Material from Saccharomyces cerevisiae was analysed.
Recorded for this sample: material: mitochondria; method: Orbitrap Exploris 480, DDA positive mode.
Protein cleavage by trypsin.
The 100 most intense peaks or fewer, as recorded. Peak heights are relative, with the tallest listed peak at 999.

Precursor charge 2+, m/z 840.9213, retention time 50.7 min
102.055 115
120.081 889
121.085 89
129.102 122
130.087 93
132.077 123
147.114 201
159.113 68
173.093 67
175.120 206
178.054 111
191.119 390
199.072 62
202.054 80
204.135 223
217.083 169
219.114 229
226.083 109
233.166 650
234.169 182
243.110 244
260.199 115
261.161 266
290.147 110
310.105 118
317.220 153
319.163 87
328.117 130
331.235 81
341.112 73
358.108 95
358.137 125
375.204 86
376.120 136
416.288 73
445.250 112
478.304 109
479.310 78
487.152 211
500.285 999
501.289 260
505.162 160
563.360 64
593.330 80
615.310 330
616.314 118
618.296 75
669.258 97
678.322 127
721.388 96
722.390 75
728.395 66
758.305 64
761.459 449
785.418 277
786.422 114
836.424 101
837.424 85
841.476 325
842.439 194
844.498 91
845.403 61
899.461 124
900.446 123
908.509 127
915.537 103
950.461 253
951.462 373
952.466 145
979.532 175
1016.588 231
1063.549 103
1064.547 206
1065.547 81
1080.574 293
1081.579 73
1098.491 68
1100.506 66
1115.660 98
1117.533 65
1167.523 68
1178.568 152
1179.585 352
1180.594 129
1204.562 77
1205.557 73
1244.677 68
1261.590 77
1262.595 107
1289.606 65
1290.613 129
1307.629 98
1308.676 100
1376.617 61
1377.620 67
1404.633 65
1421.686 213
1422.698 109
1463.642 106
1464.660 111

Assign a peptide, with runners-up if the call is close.
FINQDINDQDFALK (fairly high)

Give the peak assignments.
[(120.08, "imm(F)"), (121.09, "imm(F) isotope"), (129.10, "y1-H2O"), (130.09, "y1-NH3"), (147.11, "y1"), (233.17, "a2"), (234.17, "a2 isotope"), (260.20, "y2"), (261.16, "b2"), (331.24, "y3"), (358.14, "internal NQD"), (375.20, "b3"), (478.30, "y4"), (593.33, "y5"), (618.30, "b5"), (721.39, "y6"), (722.39, "y6 isotope"), (836.42, "y7"), (837.42, "y7 isotope"), (950.46, "y8"), (1063.55, "y9"), (1178.57, "y10"), (1289.61, "y11-NH3"), (1404.63, "b12-NH3")]